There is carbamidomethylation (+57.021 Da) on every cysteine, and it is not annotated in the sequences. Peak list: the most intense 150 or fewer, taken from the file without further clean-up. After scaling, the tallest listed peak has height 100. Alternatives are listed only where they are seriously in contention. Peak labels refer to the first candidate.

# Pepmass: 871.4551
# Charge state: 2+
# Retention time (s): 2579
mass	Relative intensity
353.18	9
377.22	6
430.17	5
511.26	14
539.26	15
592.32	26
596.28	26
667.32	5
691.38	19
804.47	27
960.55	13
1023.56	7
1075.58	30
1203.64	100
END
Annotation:
| m/z | ion |
|---|---|
| 377.22 | y3 +MVK |
| 592.32 | y6 +GSA |
| 691.38 | y7 +V |
| 804.47 | y8 +I |
| 960.55 | y10 +GV |
| 1075.58 | y11 +D |
| 1203.64 | y13 +GA |
| 353.18 | b4 |
| 539.26 | b5 +W |
| 596.28 | b6 +G |
| 667.32 | b7 +A |
| 511.26 | a5 |
| 430.17 | int(WGAD) |
Potential peptides: {"[Gln->pyro-Glu]-QIAGWGADGVIVGSAMVK": "confident, 99%"}
Mods: cyclisation to pyroglutamate on the N-terminus; Formula: C78H124N20O23S; Explained intensity: 98%; Cleavages seen: 9 of 17; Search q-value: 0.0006; Precursor neutral mass: 1740.896 Da

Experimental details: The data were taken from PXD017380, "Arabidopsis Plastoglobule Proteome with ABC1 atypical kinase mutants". Organism: Arabidopsis thaliana. The sample: strain: Col-0; time: 2.5 weeks growth; medium: soil, 16 hour photoperiod. For digestion, trypsin was used. Mass spectrometer used: Q Exactive.